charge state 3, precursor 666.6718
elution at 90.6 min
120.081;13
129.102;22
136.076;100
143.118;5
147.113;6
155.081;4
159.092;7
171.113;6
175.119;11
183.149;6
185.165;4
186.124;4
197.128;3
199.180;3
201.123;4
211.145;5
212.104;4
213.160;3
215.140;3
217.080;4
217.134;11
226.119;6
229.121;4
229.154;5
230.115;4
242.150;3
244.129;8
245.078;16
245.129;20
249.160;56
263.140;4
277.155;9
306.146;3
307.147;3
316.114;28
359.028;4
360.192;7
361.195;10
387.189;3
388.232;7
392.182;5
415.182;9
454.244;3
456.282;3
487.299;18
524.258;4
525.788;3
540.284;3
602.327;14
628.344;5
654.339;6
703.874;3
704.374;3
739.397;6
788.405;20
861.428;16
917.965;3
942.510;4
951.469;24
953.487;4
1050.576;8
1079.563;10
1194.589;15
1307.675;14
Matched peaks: 175.12 -> y1, 388.23 -> y4, 487.30 -> y5, 602.33 -> y6, 788.41 -> y7, 951.47 -> y8, 1079.56 -> y9, 540.28 -> y9++, 1194.59 -> y10, 1307.68 -> y11, 654.34 -> y11++, 703.87 -> y12++, 739.40 -> y13++, 861.43 -> y15++, 917.97 -> y16++, 277.16 -> b2, 392.18 -> b3, 249.16 -> a2, 143.12 -> internal-AV-CO, 171.11 -> internal-AV, 185.17 -> internal-VL-CO, 201.12 -> internal-ID-CO, 213.16 -> internal-VL, 217.08 -> internal-DE-CO, 229.12 -> internal-ID, 244.13 -> internal-N(+0.98)K, 245.08 -> internal-DE, 316.11 -> internal-DEA, 415.18 -> internal-DEAV, 456.28 -> internal-VLN(+0.98)K, 136.08 -> Imm-Y, 159.09 -> Imm-W, 704.37 -> y12++ M+1
ID: YIDEAVLN(+0.98)KYWDVGGVR
Assignment confidence: secure
Modified residues: deamidation on N8
Molecular formula: C92H136N22O28
Monoisotopic mass: 1996.9894 Da
Share of listed intensity explained: 70%
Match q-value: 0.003
From protein: Xaa-Pro aminopeptidase (SEUCBS140593_008535, A0ABP0CM84)
Position in protein: 427-443
Residues whose order the peaks leave open: G14-V16

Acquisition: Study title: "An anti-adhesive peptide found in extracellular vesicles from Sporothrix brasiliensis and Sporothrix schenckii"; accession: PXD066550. The biological material was derived from Sporothrix sp. Proteins were cut into peptides with trypsin. Fragment spectra were generated by HCD and measured on Orbitrap Exploris 480.